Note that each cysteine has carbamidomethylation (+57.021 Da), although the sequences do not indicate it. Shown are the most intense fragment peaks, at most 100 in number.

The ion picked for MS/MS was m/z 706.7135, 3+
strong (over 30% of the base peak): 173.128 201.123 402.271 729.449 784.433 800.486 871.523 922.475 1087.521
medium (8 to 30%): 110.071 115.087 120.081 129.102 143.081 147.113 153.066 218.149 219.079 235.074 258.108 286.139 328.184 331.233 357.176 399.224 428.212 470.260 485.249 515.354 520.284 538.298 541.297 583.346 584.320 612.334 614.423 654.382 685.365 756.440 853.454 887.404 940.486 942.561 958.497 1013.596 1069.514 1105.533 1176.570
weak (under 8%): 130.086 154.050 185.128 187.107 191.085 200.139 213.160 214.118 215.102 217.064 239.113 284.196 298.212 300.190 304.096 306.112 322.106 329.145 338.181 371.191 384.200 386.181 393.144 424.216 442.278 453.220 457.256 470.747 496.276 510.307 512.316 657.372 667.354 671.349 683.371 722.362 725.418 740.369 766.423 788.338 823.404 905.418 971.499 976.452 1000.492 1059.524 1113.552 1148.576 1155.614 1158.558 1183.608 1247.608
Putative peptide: SIVTHFVSSM(ox)AAAADVLALAK 0.50 or SLVTHFVSSM(ox)AAAADVLALAK 0.50
Peak assignments, taking the likeliest candidate: 147.113: y1 | 218.149: y2 | 331.233: y3 | 402.271: y4 | 515.354: y5 | 614.423: y6 | 729.449: y7 | 800.486: y8 | 871.523: y9 | 942.561: y10 | 1013.596: y11 | 201.123: b2 | 300.190: b3 | 538.298: b5 | 685.365: b6 | 784.433: b7 | 958.497: b9 | 1105.533: b10 | 1176.570: b11 | 1247.608: b12 | 129.102: y1-H2O | 130.086: y1-NH3 | 200.139: y2-H2O | 520.284: b5-H2O | 667.354: b6-H2O | 766.423: b7-H2O | 853.454: b8-H2O | 940.486: b9-H2O | 470.747: b9-H2O(2+) | 1087.521: b10-H2O | 1158.558: b11-H2O | 1183.608: b12-CH4SO | 173.128: a2 | 510.307: a5 | 657.372: a6 | 756.440: a7 | 1148.576: a11 | 115.087: internal AA-CO | 143.081: internal AA | 185.128: internal LA | 187.107: internal VS | 191.085: internal M(ox)A-CO | 213.160: internal IV | 214.118: internal AAA | 215.102: internal DV | 217.064: internal SM(ox)-H2O | 219.079: internal M(ox)A | 235.074: internal SM(ox) | 239.113: internal TH | 258.108: internal AAD | 284.196: internal VLA | 286.139: internal ADV | 298.212: internal LAL | 304.096: internal SSM(ox)-H2O | 306.112: internal SM(ox)A | 322.106: internal SSM(ox) | 328.184: internal DVL | 329.145: internal AAAD | 338.181: internal VTH | 357.176: internal AADV | 384.200: internal HFV | 386.181: internal THF | 393.144: internal SSM(ox)A | 399.224: internal ADVL | 485.249: internal VTHF | 110.071: Imm-H | 120.081: Imm-F

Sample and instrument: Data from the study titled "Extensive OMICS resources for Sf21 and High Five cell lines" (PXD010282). Species in the dataset: Spodoptera frugiperda and Trichoplusia ni. Sample conditions: strain: Sf21; material: cells; extract: tryptic peptides, high pH reversed-phase prefractionated; method: MaxQuant Andromeda peak list, HCD FTMS. The peptides result from digestion with trypsin. These are deconvoluted peaks, so an ion of higher charge, the precursor included, can appear at its 1+ m/z.